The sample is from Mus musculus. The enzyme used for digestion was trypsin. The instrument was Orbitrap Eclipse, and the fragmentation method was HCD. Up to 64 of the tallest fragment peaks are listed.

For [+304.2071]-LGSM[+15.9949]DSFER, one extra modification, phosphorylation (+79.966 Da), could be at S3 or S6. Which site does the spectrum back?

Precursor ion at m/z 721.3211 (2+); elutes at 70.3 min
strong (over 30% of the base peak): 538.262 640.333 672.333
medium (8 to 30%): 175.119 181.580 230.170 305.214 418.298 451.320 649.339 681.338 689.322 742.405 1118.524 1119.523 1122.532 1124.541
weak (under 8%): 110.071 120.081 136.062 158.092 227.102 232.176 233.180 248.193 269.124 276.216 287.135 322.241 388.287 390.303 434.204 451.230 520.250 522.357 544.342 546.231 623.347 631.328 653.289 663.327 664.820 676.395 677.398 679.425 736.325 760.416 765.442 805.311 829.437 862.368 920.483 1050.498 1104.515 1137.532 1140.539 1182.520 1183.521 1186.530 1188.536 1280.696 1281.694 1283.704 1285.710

Ion evidence (y4 at 538.262 and y5 at 653.289) fits S3, not S6. Site assignment: S3 ([+304.2071]-LGS[+79.9663]M[+15.9949]DSFER).

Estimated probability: 0.99
Ion assignments: {"175.119": "y1", "451.230": "y3", "538.262": "y4", "653.289": "y5", "418.298": "b1", "158.092": "y1-NH3", "287.135": "y2-NH3", "434.204": "y3-NH3", "520.250": "y4-H2O", "736.325": "y6-CH4SO", "544.342": "b3-H3PO4", "390.303": "a1", "672.333": "parent-H3PO4^2", "689.322": "parent-CH4SO^2", "120.081": "Imm-F", "305.214": "cleaved tag"}